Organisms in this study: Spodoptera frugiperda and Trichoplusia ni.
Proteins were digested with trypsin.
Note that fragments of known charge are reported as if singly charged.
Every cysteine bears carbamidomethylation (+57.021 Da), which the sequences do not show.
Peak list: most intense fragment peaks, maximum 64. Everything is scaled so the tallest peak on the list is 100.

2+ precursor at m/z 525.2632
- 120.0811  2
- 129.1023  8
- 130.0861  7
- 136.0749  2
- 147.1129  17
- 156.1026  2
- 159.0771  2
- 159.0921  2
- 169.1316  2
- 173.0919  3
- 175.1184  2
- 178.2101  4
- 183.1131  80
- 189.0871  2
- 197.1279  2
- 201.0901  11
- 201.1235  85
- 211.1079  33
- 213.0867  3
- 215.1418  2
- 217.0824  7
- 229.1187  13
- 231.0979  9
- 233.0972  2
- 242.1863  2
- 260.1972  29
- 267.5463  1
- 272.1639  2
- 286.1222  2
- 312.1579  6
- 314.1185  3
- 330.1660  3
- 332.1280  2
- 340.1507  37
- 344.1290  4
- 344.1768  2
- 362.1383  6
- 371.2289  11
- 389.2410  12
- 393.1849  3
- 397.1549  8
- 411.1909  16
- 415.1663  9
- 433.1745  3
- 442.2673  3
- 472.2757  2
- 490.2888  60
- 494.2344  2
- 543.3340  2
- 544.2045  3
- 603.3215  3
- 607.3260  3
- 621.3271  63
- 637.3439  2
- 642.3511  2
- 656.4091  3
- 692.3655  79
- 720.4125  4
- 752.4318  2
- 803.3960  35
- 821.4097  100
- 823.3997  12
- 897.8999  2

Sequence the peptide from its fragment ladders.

Neutral mass 1048.512 Da (precursor m/z 525.2632, 2+).

The y series is read from the C-terminus and starts from water plus a proton (19.018):
y1 147.1129: +128.0951 = K
y2 260.1972: +113.0843 = L/I
y3 389.2410: +129.0438 = E
y4 490.2888: +101.0478 = T
y5 621.3271: +131.0383 = M
y6 692.3655: +71.0384 = A
y7 821.4097: +129.0442 = E
From the final y ion to the whole peptide (MH+): 228.11 = tentatively D + L/I, or E + V, or M + P, order unknown

Result: {228.11}EAMTELK, incomplete where a mass is shown. Mass does not tell L from I, so L stands for either.

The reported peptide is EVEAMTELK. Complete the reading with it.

228.11: EV, 228.111 by calculation
The whole peptide comes to 1048.511 Da, against 1048.512 measured.

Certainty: very strong, 99%
What each peak is: 129.10 y1-H2O, 130.09 y1-NH3, 147.11 y1, 201.12 a2, 211.11 b2-H2O, 213.09 internal TE-H2O, 229.12 b2, 231.10 internal TE, 233.10 internal MT, 242.19 y2-H2O, 260.20 y2, 314.12 internal EAM-H2O, 330.17 a3, 332.13 internal EAM, 340.15 b3-H2O, 344.13 internal MTE-H2O, 362.14 internal MTE, 371.23 y3-H2O, 389.24 y3, 411.19 b4-H2O, 433.17 internal EAMT, 472.28 y4-H2O, 490.29 y4, 603.32 y5-H2O, 621.33 y5, 692.37 y6, 803.40 y7-H2O, 821.41 y7